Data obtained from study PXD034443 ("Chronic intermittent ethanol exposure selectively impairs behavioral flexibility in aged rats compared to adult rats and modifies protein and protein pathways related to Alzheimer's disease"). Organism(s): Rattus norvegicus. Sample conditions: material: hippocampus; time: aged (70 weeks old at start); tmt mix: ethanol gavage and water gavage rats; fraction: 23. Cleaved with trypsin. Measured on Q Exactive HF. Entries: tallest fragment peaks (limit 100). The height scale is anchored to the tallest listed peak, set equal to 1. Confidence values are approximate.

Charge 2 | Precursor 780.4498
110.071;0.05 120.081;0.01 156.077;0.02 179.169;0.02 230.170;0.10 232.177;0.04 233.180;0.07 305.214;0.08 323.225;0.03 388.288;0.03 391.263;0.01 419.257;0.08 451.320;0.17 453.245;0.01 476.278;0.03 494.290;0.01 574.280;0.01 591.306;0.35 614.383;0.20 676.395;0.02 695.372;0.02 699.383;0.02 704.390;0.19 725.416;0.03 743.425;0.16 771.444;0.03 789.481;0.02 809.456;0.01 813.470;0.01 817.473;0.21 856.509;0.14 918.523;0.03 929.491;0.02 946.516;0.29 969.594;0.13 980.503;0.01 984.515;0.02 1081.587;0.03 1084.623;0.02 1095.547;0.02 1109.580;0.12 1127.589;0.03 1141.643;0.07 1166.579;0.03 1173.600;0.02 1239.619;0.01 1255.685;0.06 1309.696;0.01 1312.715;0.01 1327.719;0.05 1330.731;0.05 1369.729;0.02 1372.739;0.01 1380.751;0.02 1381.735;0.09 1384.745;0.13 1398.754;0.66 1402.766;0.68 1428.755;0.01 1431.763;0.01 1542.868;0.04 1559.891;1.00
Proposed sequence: [+304.2071]-NGDILEYK[+304.2071]
Match confidence: 0.99
Chemical formula: C58[13C]14H116N12[15N]4O21; Mass error: -0.1 ppm; Explained intensity: 59%; Cleavages seen: 7 of 7; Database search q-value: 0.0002; Taxon: Rattus norvegicus; Precursor neutral mass: 1558.885 Da; Residues whose order the peaks leave open: none
Ion assignments:
p: 1559.891
b3: 591.306
b6: 946.516
b5: 817.473
y2: 614.383
b4: 704.390
y1: 451.320
y3: 743.425
y4: 856.509
y5: 969.594
b7: 1109.580
b1: 419.257
whole tag: 305.214
y7: 1141.643
a6: 918.523
p-H2O²⁺: 771.444
a7: 1081.587
b2: 476.278
y3-H2O: 725.416
a4: 676.395
y6: 1084.623
b6-NH3: 929.491
a5: 789.481
a1: 391.263
b3-NH3: 574.280